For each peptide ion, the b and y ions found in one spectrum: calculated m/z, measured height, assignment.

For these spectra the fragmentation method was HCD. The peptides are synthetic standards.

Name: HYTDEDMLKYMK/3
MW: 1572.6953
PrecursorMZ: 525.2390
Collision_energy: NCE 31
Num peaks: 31
147.113 70 y1
278.153 29 y2
285.159 6 y4++
301.130 87 b2
323.627 3 b5++
341.701 13 y5++
381.140 4 b6++
402.177 10 b3
407.222 36 y6++
441.217 66 y3
464.735 18 y7++
517.204 57 b4
529.256 17 y8++
567.250 2 b9++
569.312 69 y4
586.770 11 y9++
637.294 35 y10++
646.247 36 b5
648.782 28 b10++
682.396 57 y5
714.302 9 b11++
718.825 28 y11++
761.274 100 b6
813.436 18 y6
892.314 39 b7
928.463 13 y7
1005.398 30 b8
1057.506 8 y8
1133.493 6 b9
1172.533 10 y9
1273.580 4 y10

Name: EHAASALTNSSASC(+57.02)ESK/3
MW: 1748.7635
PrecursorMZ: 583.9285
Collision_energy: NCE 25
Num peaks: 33
147.113 6 y1
234.145 16 y2
267.109 16 b2
284.130 1 b6++
305.629 1 y5++
338.146 6 b3
340.672 14 b7++
341.147 6 y6++
363.187 4 y3
384.663 6 y7++
391.196 23 b8++
409.183 6 b4
428.179 10 y8++
448.217 10 b9++
485.201 14 y9++
491.733 39 b10++
496.215 6 b5
523.218 16 y4
535.249 3 b11++
535.725 15 y10++
567.252 64 b6
610.250 79 y5
614.284 2 b13++
680.336 100 b7
681.287 95 y6
768.319 96 y7
781.384 34 b8
855.351 70 y8
895.427 11 b9
969.394 43 y9
982.459 3 b10
1070.442 9 y10
1183.526 1 y11

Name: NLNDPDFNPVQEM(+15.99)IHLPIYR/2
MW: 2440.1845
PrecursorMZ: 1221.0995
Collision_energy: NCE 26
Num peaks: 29
175.119 12 y1
228.134 9 b2
338.182 7 y2
457.204 8 b4
548.319 100 y4
661.403 21 y5
669.284 6 b6
756.406 5 y12++
798.462 21 y6
813.427 2 y13++
816.352 10 b7
886.961 10 y14++
911.546 4 y7
930.395 14 b8
993.001 97 y16++
1050.515 7 y17++
1058.582 6 y8
1107.536 7 y18++
1126.516 4 b10
1164.078 2 y19++
1187.624 9 y9
1254.575 3 b11
1315.683 8 y10
1511.804 24 y12
1625.847 7 y13
1643.737 2 b14
1772.915 3 y14
1780.796 4 b15
1893.880 14 b16

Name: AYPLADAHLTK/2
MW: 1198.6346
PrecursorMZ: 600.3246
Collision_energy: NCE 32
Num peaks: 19
147.113 4 y1
235.108 10 b2
248.160 8 y2
332.160 3 b3
361.245 4 y3
378.206 1 y7++
434.748 4 y8++
445.245 1 b4
483.274 100 y9++
498.303 6 y4
516.282 1 b5
564.806 3 y10++
569.341 13 y5
684.367 11 y6
755.405 52 y7
839.405 1 b8
868.489 24 y8
952.489 1 b9
965.541 32 y9

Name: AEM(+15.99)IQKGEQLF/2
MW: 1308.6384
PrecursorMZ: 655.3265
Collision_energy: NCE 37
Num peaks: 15
166.086 65 y1
201.087 51 b2
279.170 25 y2
348.122 100 b3
452.216 3 b8++
461.206 20 b4
589.265 19 b5
717.360 3 b6
721.388 19 y6
774.381 12 b7
849.446 10 y7
903.424 36 b8
962.531 8 y8
1031.483 25 b9
1109.566 4 y9

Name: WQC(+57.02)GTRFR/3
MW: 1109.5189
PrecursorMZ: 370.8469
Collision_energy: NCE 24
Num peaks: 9
175.119 4 y1
239.648 1 y3++
290.172 1 y4++
315.145 1 b2
318.682 6 y5++
322.187 3 y2
398.698 43 y6++
462.727 100 y7++
636.358 1 y5

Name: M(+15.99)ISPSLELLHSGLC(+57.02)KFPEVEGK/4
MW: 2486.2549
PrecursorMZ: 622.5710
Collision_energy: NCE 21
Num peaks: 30
204.134 5 y2
261.127 27 b2
329.674 2 y6++
348.159 15 b3
403.208 5 y7++
496.582 2 y13+++
532.244 1 b5
534.277 3 y14+++
561.288 1 y5
569.302 3 b10++
571.971 5 y15+++
603.813 1 y10++
610.648 11 b16+++
612.818 1 b11++
614.985 6 y16+++
632.324 1 y11++
652.680 2 y17+++
658.341 12 y6
675.840 3 y12++
681.691 3 y18+++
714.042 52 y19+++
743.052 100 y20+++
744.369 10 y13++
762.050 4 b20+++
777.886 1 b14++
780.747 6 y21+++
800.911 2 y14++
805.409 3 y7
841.934 1 b15++
921.975 1 y16++

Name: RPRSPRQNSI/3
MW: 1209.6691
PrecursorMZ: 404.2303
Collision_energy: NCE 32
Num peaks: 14
132.102 32 y1
205.635 36 b3++
219.134 27 y2
249.151 16 b4++
254.161 23 b2
375.728 22 b6++
439.757 23 b7++
479.265 17 y8++
496.778 43 b8++
527.791 100 y9++
540.294 5 b9++
594.347 6 b5
714.389 28 y6
801.421 21 y7

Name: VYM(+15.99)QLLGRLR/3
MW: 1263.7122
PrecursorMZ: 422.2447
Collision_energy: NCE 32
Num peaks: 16
175.119 22 y1
251.166 4 y4++
263.139 9 b2
288.203 5 y2
307.708 9 y5++
364.250 13 y6++
410.174 2 b3
428.280 54 y7++
444.304 1 y3
501.326 7 y4
501.797 100 y8++
538.233 1 b4
583.329 82 y9++
614.410 9 y5
727.494 7 y6
855.552 4 y7

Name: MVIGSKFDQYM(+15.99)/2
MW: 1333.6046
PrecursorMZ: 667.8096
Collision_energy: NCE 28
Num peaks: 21
166.053 55 y1
231.116 100 b2
329.117 31 y2
344.200 6 b3
401.222 3 b4
457.175 3 y3
488.254 2 b5
552.755 10 y9++
572.202 4 y4
602.289 3 y10++
616.349 2 b6
719.271 5 y5
763.417 4 b7
847.365 8 y6
878.444 4 b8
934.398 18 y7
991.419 66 y8
1006.503 7 b9
1104.503 67 y9
1169.566 7 b10
1203.571 5 y10

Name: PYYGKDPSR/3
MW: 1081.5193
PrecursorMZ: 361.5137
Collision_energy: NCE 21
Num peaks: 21
175.119 4 y1
180.106 21 y3++
237.619 9 y4++
261.123 12 b2
262.151 5 y2
301.666 3 y5++
305.155 5 b5++
330.177 7 y6++
359.204 100 y3
362.669 65 b6++
411.195 1 b7++
411.709 48 y7++
424.187 4 b3
454.711 1 b8++
474.231 17 y4
481.208 6 b4
493.241 46 y8++
602.326 1 y5
659.347 11 y6
724.330 2 b6
822.410 1 y7

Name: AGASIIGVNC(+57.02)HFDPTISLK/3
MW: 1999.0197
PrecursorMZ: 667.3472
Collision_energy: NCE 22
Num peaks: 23
129.066 3 b2
147.113 1 y1
200.103 5 b3
287.135 8 b4
347.229 1 y3
400.219 11 b5
513.303 7 b6
529.287 2 y9++
570.325 1 b7
609.303 1 y10++
658.413 4 y6
666.324 7 y11++
669.393 1 b8
715.858 8 y12++
744.369 71 y13++
800.911 100 y14++
857.453 20 y15++
900.969 24 y16++
920.509 1 y8
936.488 4 y17++
943.467 7 b10
964.999 3 y18++
1057.568 1 y9

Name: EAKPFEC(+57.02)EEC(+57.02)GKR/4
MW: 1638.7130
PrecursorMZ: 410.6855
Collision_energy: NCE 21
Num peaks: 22
175.119 3 y1
217.108 1 y5+++
260.637 3 y4++
303.214 1 y2
313.465 12 y7+++
325.158 6 y5++
329.182 1 b3
356.480 2 y8+++
360.235 3 y3
389.679 23 y6++
405.502 1 y9+++
437.853 2 y10+++
469.695 100 y7++
480.552 6 y11+++
504.231 2 y12+++
520.266 5 y4
534.216 16 y8++
607.750 2 y9++
649.309 5 y5
656.276 3 y10++
702.346 1 b6
778.351 2 y6

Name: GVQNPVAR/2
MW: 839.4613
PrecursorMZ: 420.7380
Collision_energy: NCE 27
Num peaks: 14
157.097 29 b2
175.119 9 y1
221.642 21 y4++
246.156 14 y2
278.664 1 y5++
285.156 15 b3
342.693 11 y6++
345.224 5 y3
392.227 1 y7++
399.199 4 b4
442.277 100 y4
556.320 78 y5
666.357 4 b7
684.379 70 y6